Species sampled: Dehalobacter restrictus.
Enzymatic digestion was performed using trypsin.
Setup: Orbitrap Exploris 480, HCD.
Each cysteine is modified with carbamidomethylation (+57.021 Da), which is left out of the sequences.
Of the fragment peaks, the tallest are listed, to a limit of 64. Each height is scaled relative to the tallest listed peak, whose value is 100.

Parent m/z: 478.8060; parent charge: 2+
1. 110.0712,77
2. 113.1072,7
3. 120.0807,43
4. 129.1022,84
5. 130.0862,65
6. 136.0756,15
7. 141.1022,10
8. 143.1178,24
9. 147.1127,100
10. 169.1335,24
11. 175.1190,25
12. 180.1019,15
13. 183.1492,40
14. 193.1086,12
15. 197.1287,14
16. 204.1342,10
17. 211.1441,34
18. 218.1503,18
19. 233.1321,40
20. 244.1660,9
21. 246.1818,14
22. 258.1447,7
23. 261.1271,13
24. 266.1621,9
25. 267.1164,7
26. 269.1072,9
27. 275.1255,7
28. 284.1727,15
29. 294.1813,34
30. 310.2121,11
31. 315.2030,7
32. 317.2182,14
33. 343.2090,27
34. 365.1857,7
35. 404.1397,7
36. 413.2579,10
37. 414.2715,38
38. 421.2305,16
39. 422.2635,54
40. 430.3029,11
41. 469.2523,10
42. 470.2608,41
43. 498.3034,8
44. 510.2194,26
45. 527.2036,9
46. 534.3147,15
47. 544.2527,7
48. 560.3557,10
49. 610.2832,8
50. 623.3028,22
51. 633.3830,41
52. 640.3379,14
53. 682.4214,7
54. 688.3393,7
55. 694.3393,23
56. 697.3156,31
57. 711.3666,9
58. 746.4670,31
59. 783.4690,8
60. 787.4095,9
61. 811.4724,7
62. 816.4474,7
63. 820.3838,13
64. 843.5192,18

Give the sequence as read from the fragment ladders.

With a charge of 2+, the precursor at m/z 478.8060 amounts to 955.597 Da as a neutral molecule.

y ladder from the C-terminus, baseline water + proton = 19.018:
y1 147.1127: +128.0949 = K
y2 284.1727: +137.0600 = H
y3 421.2305: +137.0578 = H
y4 534.3147: +113.0842 = L/I
y5 633.3830: +99.0683 = V
y6 746.4670: +113.0840 = L/I
y7 843.5192: +97.0522 = P
MH+ minus the last y ion: 113.09 = L/I

IPLVIHHK matches; calculated mass 955.597 Da. These steps cannot tell L from I.

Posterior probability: 0.99
Explained peaks:
m/z 147.11: y1
m/z 129.10: y1-H2O
m/z 110.07: Imm-H
m/z 130.09: y1-NH3
m/z 422.26: y7^2
m/z 633.38: y5
m/z 183.15: a2
m/z 211.14: b2
m/z 746.47: y6
m/z 843.52: y7
m/z 421.23: y3
m/z 284.17: y2
m/z 534.31: y4
m/z 310.21: int(PLV)
m/z 560.36: int(PLVIH)
m/z 266.16: y2-H2O